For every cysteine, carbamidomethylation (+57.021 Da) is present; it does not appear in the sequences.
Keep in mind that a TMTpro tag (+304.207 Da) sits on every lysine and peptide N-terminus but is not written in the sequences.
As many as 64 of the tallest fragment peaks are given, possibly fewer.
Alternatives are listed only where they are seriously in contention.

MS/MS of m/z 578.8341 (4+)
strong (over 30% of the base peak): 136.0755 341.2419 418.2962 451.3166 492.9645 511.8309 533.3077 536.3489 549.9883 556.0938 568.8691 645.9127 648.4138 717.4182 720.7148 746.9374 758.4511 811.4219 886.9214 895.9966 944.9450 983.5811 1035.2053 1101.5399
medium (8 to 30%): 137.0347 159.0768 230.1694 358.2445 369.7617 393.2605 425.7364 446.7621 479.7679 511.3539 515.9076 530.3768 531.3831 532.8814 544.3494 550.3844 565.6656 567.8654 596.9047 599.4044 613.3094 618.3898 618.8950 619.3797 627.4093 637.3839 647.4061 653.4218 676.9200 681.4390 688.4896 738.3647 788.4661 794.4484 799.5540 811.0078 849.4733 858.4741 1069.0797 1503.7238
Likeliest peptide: LIVGLMRPPAYCDAK
Probability: 99%
Theoretical neutral mass: 2311.3042 Da; Explained intensity: 20%; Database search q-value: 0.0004; Organism: Homo sapiens; Measured neutral mass: 2311.307 Da
Matched peaks: 451.3166 (y(1) +K); 637.3839 (y(3) +DA); 613.3094 (y(8)++); 418.2962 (b(1) +L); 531.3831 (b(2) +I); 544.3494 (b(7)++); 676.9200 (b(10)++ +PPA); 758.4511 (b(11)++ +Y); 136.0755 (Y immonium)

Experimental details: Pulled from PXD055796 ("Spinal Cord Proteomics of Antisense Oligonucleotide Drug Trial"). Sample origin: Homo sapiens. Conditions of this sample: run type: fraction series; material: spinal cord tissue; extract: high-pH reversed-phase peptide fraction; fraction: 55. The digestion used trypsin. Instrument: Orbitrap Astral; fragmentation: HCD.